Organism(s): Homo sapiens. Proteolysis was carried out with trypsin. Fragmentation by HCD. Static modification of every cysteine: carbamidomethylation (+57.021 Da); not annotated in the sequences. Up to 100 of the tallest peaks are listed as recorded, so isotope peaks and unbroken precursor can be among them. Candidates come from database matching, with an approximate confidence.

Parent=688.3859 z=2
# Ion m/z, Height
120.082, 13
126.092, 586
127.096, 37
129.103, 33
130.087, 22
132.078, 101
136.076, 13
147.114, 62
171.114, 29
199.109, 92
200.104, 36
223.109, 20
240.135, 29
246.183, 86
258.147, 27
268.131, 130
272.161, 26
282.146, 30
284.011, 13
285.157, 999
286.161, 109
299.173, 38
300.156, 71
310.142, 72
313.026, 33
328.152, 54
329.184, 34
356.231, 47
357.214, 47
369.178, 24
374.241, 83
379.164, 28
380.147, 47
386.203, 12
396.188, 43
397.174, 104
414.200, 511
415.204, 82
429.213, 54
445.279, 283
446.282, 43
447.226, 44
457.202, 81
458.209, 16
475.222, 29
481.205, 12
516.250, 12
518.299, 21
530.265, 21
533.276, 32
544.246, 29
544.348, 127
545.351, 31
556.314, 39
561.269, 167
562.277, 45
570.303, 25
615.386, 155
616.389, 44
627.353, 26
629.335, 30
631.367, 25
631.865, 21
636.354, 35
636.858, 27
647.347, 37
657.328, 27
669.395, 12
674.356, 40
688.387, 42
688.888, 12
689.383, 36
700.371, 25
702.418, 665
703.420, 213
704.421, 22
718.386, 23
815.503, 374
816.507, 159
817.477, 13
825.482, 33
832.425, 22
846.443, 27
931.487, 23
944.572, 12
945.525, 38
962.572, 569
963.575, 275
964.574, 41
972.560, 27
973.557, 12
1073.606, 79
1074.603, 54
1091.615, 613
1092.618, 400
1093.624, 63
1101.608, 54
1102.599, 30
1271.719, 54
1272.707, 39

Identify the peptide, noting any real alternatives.
1. [Acetyl]-NKEFISAVAQVK	0.85
2. NK[Acetyl]EFISAVAQVK	0.10

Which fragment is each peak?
[(285.16, "b2"), (702.42, "y7"), (1091.62, "y10"), (962.57, "y9"), (414.20, "b3"), (1092.62, "y10 iso1"), (815.50, "y8"), (445.28, "y4"), (963.58, "y9 iso1"), (703.42, "y7 iso1"), (561.27, "b4"), (816.51, "y8 iso1"), (615.39, "y6"), (268.13, "b2-NH3"), (544.35, "y5"), (286.16, "b2 iso1"), (397.17, "b3-NH3"), (246.18, "y2"), (374.24, "y3"), (415.20, "b3 iso1"), (1073.61, "y10-H2O"), (1093.62, "y10 iso2"), (147.11, "y1"), (1074.60, "y10-H2O iso1"), (357.21, "y3-NH3"), (356.23, "y3-H2O"), (562.28, "b4 iso1"), (616.39, "y6 iso1"), (396.19, "b3-H2O"), (446.28, "y4 iso1"), (688.39, "precursor²⁺"), (964.57, "y9 iso2"), (674.36, "b5"), (299.17, "internal VAQ"), (200.10, "internal AQ"), (329.18, "internal SAVA"), (129.10, "y1-H2O"), (533.28, "a4"), (545.35, "y5 iso1"), (171.11, "internal AV"), (544.25, "b4-NH3"), (240.14, "internal KE-H2O"), (258.15, "internal KE"), (657.33, "b5-NH3"), (272.16, "internal ISA"), (931.49, "b8"), (130.09, "y1-NH3"), (832.43, "b7"), (704.42, "y7 iso2"), (518.30, "internal KEFI"), (120.08, "imm. F"), (688.89, "precursor²⁺ iso1"), (386.20, "a3")]

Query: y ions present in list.
y1, y2, y3, y4, y5, y6, y7, y8, y9 and y10.

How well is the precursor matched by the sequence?
Since the calculated m/z is 688.3826, the error works out to +4.7 ppm.